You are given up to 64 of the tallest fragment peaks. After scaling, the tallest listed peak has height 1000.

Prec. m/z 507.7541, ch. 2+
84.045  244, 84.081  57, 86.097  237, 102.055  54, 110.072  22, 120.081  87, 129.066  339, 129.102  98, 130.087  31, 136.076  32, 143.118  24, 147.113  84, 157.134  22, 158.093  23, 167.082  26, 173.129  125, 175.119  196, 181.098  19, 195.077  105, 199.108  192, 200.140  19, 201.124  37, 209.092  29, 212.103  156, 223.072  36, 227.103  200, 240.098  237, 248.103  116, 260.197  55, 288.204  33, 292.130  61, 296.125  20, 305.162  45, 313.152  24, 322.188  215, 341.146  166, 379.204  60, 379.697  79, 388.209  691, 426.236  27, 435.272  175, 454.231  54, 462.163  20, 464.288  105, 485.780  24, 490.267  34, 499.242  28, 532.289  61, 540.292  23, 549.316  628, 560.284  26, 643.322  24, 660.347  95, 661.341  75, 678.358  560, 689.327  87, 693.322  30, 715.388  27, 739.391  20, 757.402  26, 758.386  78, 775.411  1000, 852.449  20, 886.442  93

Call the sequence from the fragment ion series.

For the precursor at m/z 507.7541 in charge state 2+, the neutral mass is 1013.494 Da.

y ladder as read from the C-terminus, with water plus a proton (19.018) as the base:
y1 175.119: +156.101 = R
y2 322.188: +147.069 = F
y3 435.272: +113.084 = L/I
y4 549.316: +114.044 = N
y5 678.358: +129.042 = E
y6 775.411: +97.053 = P
Intact peptide (MH+) less the final y ion: 239.09 = a gap (residues unknown)

The b ladder begins at 1.007 (a proton) and is read from the N-terminus:
b(n) 240.098: +239.091 = a gap (residues unknown)
b(n) 693.322: +453.224 = a gap (residues unknown)
Remaining mass between the last b ion and MH+ - H2O: 303.17 = maybe F + R; order not shown

Reading, N- to C-terminus: [239.091]PENLFR (unresolved stretches are given as masses). Any L could be I.

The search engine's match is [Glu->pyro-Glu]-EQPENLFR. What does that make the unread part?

239.091 Da is [Glu->pyro-Glu]-EQ, whose residues add up to 239.091.
The peptide's calculated mass is 1013.493 Da.

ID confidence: 99%
Fragment matches: y6 = 775.411, y6 2+ = 388.209, y4 = 549.316, y5 = 678.358, a1 = 84.045, imm L/I = 86.097, b2 = 240.098, y2 = 322.188, internal PE = 227.103, y1 = 175.119, internal PE-CO = 199.108, y3 = 435.272, internal PEN = 341.146, a2 = 212.103, y5-H2O = 660.347, y7-NH3 = 886.442, imm F = 120.081, y6-NH3 2+ = 379.697, y6-NH3 = 758.386, y5-H2O isotope = 661.341, y4-NH3 = 532.289, y6-H2O 2+ = 379.204, imm E = 102.055, internal PENL = 454.231, y2-NH3 = 305.162, b2-NH3 = 223.072, b6 = 693.322, internal PE-H2O = 209.092, prec-NH3 2+ = 499.242, y6-H2O = 757.402, y1-NH3 = 158.093